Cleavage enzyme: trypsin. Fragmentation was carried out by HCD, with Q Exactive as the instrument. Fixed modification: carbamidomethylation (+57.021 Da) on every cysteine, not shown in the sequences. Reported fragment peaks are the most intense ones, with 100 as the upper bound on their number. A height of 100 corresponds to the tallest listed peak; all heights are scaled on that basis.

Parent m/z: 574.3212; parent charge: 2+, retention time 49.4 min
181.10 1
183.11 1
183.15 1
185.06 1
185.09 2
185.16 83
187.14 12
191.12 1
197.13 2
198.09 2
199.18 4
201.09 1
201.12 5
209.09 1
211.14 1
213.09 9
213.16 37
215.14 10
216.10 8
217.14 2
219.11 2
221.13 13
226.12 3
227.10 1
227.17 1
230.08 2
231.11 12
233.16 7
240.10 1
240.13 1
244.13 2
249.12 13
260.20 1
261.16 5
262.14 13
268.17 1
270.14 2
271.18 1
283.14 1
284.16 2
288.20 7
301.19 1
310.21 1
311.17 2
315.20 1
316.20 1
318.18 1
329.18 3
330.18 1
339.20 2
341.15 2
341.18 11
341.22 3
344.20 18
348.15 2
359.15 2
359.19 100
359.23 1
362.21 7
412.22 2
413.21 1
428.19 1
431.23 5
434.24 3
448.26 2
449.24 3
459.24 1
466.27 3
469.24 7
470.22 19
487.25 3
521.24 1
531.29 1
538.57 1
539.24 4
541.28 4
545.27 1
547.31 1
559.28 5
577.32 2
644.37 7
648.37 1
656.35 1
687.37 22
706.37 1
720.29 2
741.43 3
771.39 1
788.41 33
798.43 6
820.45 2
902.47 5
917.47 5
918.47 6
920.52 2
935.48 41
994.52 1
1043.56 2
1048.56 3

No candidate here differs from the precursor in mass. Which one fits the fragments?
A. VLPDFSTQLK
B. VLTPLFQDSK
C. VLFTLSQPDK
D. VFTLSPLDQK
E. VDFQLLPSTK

Selected: C, VLFTLSQPDK. b and y ions that find a matching peak: 6 for A, 3 for B, 8 for C, 2 for D and 1 for E.

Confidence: 0.99
What each peak is:
262.14,y2
359.19,y3
487.25,y4
687.37,y6
788.41,y7
935.48,y8
1048.56,y9
213.16,b2
244.13,y2-H2O
341.18,y3-H2O
469.24,y4-H2O
470.22,y4-NH3
771.39,y7-NH3
917.47,y8-H2O
459.24,y8-H2O++
185.16,a2
183.11,int(LS-H2O)
185.09,int(PD-CO)
187.14,int(TL-CO)
197.13,int(TL-H2O)
198.09,int(SQ-H2O)
201.12,int(LS)
213.09,int(PD)
215.14,int(TL)
216.10,int(SQ)
221.13,int(FT-CO)
226.12,int(QP)
231.11,int(FT-H2O)
233.16,int(LF-CO)
249.12,int(FT)
261.16,int(LF)
311.17,int(LSQ-H2O)
329.18,int(LSQ)
341.15,int(QPD)
344.20,int(LFT-H2O)
362.21,int(LFT)
449.24,int(FTLS)